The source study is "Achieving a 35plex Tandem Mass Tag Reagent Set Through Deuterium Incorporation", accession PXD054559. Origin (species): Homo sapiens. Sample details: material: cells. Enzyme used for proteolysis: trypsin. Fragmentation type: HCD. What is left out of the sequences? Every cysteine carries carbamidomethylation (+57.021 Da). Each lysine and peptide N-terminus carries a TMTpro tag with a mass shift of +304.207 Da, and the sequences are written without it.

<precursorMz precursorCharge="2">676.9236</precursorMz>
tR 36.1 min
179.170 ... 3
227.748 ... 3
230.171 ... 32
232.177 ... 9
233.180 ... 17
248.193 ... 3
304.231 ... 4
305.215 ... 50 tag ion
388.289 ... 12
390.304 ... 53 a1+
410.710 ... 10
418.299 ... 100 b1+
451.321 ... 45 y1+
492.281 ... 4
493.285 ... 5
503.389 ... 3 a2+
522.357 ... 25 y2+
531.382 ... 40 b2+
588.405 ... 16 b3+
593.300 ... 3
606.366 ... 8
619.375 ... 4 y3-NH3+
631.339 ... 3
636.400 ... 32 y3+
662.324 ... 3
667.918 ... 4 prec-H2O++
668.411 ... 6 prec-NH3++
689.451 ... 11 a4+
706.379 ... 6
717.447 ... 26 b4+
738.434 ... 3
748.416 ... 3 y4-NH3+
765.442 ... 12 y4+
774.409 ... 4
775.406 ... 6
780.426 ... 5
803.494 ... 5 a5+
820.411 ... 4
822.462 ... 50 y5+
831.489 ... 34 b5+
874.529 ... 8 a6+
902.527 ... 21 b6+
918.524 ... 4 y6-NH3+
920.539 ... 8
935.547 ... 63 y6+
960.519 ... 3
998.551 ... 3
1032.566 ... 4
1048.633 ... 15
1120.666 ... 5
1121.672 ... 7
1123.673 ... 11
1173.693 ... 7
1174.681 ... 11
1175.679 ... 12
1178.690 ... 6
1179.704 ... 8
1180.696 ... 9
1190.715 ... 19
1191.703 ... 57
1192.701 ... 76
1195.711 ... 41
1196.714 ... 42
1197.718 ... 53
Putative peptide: ILGENAK
Estimated probability: 0.99
Formula: C48[13C]14H107N11[15N]4O17
Error: +0.4 ppm
Share of listed intensity explained: 53%
Cleavages seen: 6 of 6
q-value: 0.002
Species: Homo sapiens
Precursor neutral mass: 1351.833 Da
Order not shown by the fragments: none